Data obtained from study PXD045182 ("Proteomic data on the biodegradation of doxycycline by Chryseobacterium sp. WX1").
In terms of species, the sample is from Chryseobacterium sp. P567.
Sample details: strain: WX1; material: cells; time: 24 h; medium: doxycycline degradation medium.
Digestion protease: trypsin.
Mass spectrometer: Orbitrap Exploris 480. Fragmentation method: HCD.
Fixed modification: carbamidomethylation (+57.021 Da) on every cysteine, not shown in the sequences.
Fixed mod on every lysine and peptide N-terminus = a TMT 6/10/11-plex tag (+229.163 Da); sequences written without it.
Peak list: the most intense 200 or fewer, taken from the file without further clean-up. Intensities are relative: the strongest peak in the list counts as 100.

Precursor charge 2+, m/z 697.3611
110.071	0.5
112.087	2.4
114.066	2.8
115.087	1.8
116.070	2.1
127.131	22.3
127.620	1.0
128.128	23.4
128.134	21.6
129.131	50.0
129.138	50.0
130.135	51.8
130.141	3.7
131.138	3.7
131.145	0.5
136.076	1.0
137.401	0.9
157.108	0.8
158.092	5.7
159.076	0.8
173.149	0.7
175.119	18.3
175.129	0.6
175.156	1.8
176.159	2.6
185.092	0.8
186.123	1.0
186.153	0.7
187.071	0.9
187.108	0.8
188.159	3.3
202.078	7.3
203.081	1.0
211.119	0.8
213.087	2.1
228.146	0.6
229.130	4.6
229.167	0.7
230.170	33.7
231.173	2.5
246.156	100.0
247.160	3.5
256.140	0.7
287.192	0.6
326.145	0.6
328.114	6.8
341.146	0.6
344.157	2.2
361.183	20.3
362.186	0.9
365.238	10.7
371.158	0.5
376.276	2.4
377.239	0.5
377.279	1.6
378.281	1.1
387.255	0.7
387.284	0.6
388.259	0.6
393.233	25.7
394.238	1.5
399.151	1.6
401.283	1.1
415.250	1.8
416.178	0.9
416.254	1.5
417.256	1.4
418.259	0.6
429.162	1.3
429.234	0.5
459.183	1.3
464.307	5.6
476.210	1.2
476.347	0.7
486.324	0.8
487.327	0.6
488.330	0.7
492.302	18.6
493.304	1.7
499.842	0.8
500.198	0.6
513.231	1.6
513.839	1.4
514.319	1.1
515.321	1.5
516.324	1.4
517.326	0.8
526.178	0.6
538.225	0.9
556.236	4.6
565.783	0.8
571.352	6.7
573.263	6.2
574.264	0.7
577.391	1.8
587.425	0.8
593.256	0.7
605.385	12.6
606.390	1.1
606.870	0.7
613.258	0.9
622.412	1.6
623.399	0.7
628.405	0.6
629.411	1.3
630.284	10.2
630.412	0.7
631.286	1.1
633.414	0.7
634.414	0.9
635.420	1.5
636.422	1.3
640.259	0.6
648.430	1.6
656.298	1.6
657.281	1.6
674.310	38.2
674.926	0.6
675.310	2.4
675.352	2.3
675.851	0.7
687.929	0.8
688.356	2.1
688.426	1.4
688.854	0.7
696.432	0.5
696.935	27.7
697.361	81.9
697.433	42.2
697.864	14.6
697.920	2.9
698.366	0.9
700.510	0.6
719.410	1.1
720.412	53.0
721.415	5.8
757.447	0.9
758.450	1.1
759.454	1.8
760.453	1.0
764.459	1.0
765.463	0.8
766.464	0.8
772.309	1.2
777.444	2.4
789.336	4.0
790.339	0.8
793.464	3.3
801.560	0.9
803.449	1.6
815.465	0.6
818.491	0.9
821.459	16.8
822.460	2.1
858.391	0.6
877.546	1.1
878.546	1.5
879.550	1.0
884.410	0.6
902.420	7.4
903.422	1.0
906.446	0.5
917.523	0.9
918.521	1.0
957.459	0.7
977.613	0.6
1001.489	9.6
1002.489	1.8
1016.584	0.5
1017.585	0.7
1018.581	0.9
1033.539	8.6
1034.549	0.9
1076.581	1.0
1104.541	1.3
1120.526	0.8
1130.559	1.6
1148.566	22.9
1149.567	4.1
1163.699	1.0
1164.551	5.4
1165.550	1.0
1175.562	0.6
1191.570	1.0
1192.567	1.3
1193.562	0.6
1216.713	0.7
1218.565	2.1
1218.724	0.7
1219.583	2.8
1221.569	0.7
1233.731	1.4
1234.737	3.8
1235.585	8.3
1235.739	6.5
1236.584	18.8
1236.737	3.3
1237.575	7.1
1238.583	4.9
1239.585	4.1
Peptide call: YVLESPDDAR
How sure: 0.99
Alternatives: -
Mods: only the fixed ones; Formula: C58[13C]4H97N14[15N]O21; Monoisotopic mass: 1392.7088 Da; Explained intensity: 66%; Cleavages seen: 8 of 9; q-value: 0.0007; Observed mass: 1392.708 Da; Order taken from the database: E4-S5
Fragment assignments:
* 175.119 = y1
* 246.156 = y2
* 361.183 = y3
* 476.210 = y4
* 573.263 = y5
* 789.336 = y7
* 902.420 = y8
* 1001.489 = y9
* 393.233 = b1
* 492.302 = b2
* 605.385 = b3
* 821.459 = b5
* 918.521 = b6
* 1033.539 = b7
* 1148.566 = b8
* 157.108 = y1-H2O
* 158.092 = y1-NH3
* 228.146 = y2-H2O
* 229.130 = y2-NH3
* 344.157 = y3-NH3
* 459.183 = y4-NH3
* 556.236 = y5-NH3
* 772.309 = y7-NH3
* 884.410 = y8-H2O
* 803.449 = b5-H2O
* 1130.559 = b8-H2O
* 365.238 = a1
* 464.307 = a2
* 577.391 = a3
* 793.464 = a5
* 688.356 = precursor-H2O++
* 697.361 = precursor++
* 159.076 = internal DA-CO
* 185.092 = internal SP
* 187.071 = internal DA
* 213.087 = internal PD
* 328.114 = internal PDD
* 399.151 = internal PDDA
* 429.162 = internal ESPD
* 429.234 = internal VLES
* 112.087 = imm R-NH3
* 136.076 = imm Y
* 230.170 = tag ion
* 127.131 = reporter ion
* 128.128 = reporter ion
* 128.134 = reporter ion
* 129.131 = reporter ion
* 129.138 = reporter ion
* 130.135 = reporter ion
* 130.141 = reporter ion
* 131.138 = reporter ion
* 131.145 = reporter ion
* 231.173 = tag ion 13C
* 247.160 = y2 13C
* 362.186 = y3 13C
* 394.238 = b1 13C
* 493.304 = b2 13C
* 574.264 = y5 13C
* 606.390 = b3 13C
* 688.854 = precursor-H2O++ 13C
* 697.864 = precursor++ 13C
* 698.366 = precursor++ 13C2
* 790.339 = y7 13C
* 822.460 = b5 13C
* 903.422 = y8 13C
* 1002.489 = y9 13C
* 1034.549 = b7 13C
* 1149.567 = b8 13C